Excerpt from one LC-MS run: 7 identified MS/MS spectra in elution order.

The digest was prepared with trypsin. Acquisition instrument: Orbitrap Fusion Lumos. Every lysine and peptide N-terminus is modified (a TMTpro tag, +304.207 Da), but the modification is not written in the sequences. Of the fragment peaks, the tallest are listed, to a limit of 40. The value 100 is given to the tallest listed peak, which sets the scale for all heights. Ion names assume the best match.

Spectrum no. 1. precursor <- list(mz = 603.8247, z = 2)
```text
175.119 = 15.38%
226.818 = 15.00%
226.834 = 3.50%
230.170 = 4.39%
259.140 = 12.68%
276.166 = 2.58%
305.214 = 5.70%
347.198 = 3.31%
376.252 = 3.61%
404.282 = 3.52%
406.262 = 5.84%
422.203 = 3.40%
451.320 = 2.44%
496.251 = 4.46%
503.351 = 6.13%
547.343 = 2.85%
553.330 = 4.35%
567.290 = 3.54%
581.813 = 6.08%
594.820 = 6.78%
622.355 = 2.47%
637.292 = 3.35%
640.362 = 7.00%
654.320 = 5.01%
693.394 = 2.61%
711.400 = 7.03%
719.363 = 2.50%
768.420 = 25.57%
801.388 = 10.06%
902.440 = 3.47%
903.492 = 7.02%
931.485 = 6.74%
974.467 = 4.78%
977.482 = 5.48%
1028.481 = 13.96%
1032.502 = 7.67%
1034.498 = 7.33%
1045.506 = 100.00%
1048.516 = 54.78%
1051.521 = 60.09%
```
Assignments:
- y1, 175.12
- y2, 276.17
- y4, 496.25
- y5, 567.29
- y6, 654.32
- y7, 801.39
- b1, 406.26
- b2, 553.33
- b3, 640.36
- b4, 711.40
- b5, 768.42
- b6, 931.49
- y2-17, 259.14
- y3-17, 422.20
- y6-17, 637.29
- b3-18, 622.36
- b4-18, 693.39
- a6, 903.49
- precursor-18^2+, 594.82
- whole tag, 305.21
Rank 1: TFSAGYTR
Probability: 0.99
Calculated monoisotopic mass: 1205.6365 Da; Precursor error: -1.4 ppm; Bonds covered: 7 of 7; Neutral mass: 1205.635 Da; Residues the ladder does not order: none

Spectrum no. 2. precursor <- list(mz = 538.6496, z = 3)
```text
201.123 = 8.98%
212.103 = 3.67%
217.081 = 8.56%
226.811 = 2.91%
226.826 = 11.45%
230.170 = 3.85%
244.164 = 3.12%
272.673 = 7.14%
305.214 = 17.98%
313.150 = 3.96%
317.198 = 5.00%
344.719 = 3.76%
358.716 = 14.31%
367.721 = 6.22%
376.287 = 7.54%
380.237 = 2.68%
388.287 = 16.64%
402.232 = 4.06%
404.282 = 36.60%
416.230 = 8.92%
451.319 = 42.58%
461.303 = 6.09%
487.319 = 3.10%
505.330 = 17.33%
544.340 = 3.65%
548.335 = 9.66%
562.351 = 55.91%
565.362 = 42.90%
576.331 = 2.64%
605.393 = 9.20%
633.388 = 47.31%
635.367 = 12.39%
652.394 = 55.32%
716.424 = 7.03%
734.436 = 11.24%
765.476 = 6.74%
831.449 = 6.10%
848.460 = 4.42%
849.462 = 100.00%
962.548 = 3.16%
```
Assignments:
- y1, 451.32
- y2, 565.36
- y3, 652.39
- y4, 765.48
- b1, 404.28
- b2, 505.33
- b3, 562.35
- b4, 633.39
- b5, 734.44
- b6, 849.46
- b7, 962.55
- y2-17, 548.34
- y3-17, 635.37
- b2-18, 487.32
- b3-18, 544.34
- b5-18, 716.42
- b6-18, 831.45
- a1, 376.29
- a4, 605.39
- internal LS, 201.12
- internal TD, 217.08
- whole tag, 305.21
Rank 1: VTGATDLSNK
Probability: 0.99
Calculated monoisotopic mass: 1612.9281 Da; Precursor error: -0.7 ppm; Bonds covered: 9 of 9; Neutral mass: 1612.927 Da; Residues the ladder does not order: none

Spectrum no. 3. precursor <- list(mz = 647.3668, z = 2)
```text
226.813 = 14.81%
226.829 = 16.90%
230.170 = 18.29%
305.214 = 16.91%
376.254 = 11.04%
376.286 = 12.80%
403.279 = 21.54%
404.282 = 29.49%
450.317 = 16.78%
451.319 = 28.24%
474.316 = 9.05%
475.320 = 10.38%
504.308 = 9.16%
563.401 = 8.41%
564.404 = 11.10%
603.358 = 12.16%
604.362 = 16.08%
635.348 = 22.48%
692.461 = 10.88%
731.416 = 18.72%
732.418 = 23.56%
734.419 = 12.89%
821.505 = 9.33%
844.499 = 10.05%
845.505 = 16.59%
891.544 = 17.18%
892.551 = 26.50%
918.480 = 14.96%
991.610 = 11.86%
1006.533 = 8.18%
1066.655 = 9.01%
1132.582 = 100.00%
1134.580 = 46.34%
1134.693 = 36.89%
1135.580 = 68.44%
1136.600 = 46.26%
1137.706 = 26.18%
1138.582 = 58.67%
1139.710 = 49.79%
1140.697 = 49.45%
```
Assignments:
- y9, 918.48
- b1, 376.25
- b3, 504.31
- b4, 635.35
- b5, 734.42
- b8, 1006.53
- whole tag, 305.21
Rank 1: AAGMVSANLR
Probability: 0.90
Calculated monoisotopic mass: 1292.7195 Da; Precursor error: -0.4 ppm; Bonds covered: 5 of 9; Neutral mass: 1292.719 Da; Residues the ladder does not order: A2-G3, S6-N8, L9-R10

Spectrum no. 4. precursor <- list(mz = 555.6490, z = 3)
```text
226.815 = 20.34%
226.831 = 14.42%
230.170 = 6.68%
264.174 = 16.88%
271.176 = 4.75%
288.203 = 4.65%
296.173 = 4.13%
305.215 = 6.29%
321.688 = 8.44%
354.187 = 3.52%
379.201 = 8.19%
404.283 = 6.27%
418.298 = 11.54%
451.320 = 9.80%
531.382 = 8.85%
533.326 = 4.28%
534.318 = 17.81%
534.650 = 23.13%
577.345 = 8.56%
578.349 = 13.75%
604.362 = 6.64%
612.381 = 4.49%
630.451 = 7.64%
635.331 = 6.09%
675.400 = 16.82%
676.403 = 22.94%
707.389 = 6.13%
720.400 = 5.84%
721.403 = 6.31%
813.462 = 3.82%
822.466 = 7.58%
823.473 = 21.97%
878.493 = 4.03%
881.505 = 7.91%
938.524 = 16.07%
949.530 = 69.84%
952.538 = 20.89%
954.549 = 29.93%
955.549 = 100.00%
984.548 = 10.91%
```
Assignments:
- y2, 288.20
- y4^2+, 296.17
- b1, 418.30
- b2, 531.38
- b3, 630.45
- y2-17, 271.18
- y4-64^2+, 264.17
- precursor-64^3+, 534.32
- whole tag, 305.22
- precursor-64^3+ isotope, 534.65
Rank 1: ILVVDDDM(ox)RLR
Probability: 0.90
Calculated monoisotopic mass: 1663.9252 Da; Precursor error: -0.0 ppm; Bonds covered: 5 of 10; Neutral mass: 1663.925 Da; Residues the ladder does not order: V4-D7, M8-R9, L10-R11
Looks chimeric with: VEAAFIR (2+, m/z 555.34): b2 533.33, y5 577.35, b3 604.36, b4 675.40, b5 822.47

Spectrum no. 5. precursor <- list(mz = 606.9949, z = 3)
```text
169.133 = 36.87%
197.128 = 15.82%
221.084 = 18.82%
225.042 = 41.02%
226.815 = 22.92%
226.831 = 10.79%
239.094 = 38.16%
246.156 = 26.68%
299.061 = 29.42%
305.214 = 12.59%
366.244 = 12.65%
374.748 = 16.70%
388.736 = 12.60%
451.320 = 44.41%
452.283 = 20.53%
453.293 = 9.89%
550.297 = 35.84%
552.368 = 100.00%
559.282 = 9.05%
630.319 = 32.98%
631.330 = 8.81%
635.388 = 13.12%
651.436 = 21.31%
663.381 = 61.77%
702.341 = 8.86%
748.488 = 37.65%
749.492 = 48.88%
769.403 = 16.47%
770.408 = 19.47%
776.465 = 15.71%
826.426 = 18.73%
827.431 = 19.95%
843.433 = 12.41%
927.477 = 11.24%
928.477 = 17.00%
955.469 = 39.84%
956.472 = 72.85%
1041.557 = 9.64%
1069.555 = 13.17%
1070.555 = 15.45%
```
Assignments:
- y2, 246.16
- y5, 559.28
- y6, 630.32
- y8, 843.43
- b2, 550.30
- b3, 663.38
- b4, 776.47
- a3, 635.39
- whole tag, 305.21
Rank 1: MNIIEANVATPDAR
Probability: 0.99
Calculated monoisotopic mass: 1817.9630 Da; Precursor error: -0.1 ppm; Bonds covered: 7 of 13; Neutral mass: 1817.963 Da; Residues the ladder does not order: M1-N2, E5-A6, N7-V8, T10-D12, A13-R14

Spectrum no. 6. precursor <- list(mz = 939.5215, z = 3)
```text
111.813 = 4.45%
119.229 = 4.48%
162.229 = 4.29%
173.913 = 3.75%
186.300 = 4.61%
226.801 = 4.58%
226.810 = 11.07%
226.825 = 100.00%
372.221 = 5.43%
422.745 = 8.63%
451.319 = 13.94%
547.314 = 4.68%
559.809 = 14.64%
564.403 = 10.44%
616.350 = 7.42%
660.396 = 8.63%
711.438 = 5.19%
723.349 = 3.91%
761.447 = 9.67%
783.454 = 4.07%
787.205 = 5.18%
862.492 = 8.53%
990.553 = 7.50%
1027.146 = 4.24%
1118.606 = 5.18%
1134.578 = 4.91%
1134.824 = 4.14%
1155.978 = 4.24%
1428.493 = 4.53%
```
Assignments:
- y1, 451.32
- y2, 564.40
- y3, 711.44
- b2, 547.31
- b3, 660.40
- b4, 761.45
- b5, 862.49
- b6, 990.55
- b7, 1118.61
Rank 1: NQLTTQQLINGVAGTDFM(ox)LK
Probability: 0.90
Calculated monoisotopic mass: 2815.5399 Da; Precursor error: +1.0 ppm; Bonds covered: 9 of 19; Neutral mass: 2815.543 Da; Residues the ladder does not order: N1-Q2, L8-F17

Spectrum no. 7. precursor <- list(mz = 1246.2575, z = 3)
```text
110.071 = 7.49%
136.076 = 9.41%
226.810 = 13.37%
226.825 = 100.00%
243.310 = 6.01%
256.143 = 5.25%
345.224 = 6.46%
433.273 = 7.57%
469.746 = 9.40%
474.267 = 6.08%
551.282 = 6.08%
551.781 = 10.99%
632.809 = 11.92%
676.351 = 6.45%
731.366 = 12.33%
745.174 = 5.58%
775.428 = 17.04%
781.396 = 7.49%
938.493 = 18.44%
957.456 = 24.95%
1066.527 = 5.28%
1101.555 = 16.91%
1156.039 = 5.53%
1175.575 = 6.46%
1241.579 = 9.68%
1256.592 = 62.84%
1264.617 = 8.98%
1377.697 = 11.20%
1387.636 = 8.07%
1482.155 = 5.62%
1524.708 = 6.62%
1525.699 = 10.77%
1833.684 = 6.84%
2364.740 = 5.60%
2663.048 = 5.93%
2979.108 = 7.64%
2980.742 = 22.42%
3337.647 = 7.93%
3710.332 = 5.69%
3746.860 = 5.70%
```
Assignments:
- y3, 345.22
- y4, 474.27
- y7, 731.37
- y9, 957.46
- y12, 1256.59
- y13, 1387.64
- y14, 1524.71
- b1, 433.27
- b3, 676.35
- b4, 775.43
- b5, 938.49
- b6, 1101.56
- b7, 1264.62
- b8, 1377.70
- b16^2+, 1175.58
- immonium H, 110.07
- immonium Y, 136.08
- y14 isotope, 1525.70
Rank 1: QENVYYYITTLNENYHMPAMPEGAEEGIR
Probability: 0.99
Calculated monoisotopic mass: 3735.7510 Da; Precursor error: -0.1 ppm; Bonds covered: 14 of 28; Neutral mass: 3735.751 Da; Residues the ladder does not order: E2-N3, T9-Y15, P18-M20, P21-E22, G23-E25, G27-R29